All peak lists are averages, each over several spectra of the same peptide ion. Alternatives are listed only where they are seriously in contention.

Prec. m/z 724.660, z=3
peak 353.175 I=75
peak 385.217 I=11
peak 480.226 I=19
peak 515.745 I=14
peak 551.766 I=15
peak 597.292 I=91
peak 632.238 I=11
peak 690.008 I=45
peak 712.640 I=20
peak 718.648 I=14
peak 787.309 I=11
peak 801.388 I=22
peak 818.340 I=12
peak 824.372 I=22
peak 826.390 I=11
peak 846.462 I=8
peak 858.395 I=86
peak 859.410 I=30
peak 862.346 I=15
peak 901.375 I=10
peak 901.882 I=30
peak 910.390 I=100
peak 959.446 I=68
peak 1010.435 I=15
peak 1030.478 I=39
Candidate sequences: {"PGPTPSSEAC(cam)SAATGGFPN(deam)HTK": 0.90}
PTMs: carbamidomethylation on C10 and deamidation on N19
Chemical formula: C91H138N26O34S
Calculated monoisotopic mass: 2170.9589 Da
Bond coverage: 9 of 21
Residues whose order the peaks leave open: P1-T4, P5-S6, S7-A9, C10-A12, G16-F17, P18-N19, H20-K22
What each peak is: b4 at 353.175; y3 at 385.217; y9^2 at 480.226; y10^2 at 515.745; y5 at 597.292; precursor-H2O^3 at 718.648; y7 at 801.388; y16^2 at 818.340; b9 at 824.372; y8 at 858.395; y8 isotope at 859.410; y18-H2O^2 at 901.375; y18-NH3^2 at 901.882; y18^2 at 910.390; y9 at 959.446; y10 at 1030.478

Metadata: The sample analysed here came from Zea mays. Note that fragmentation was by CID.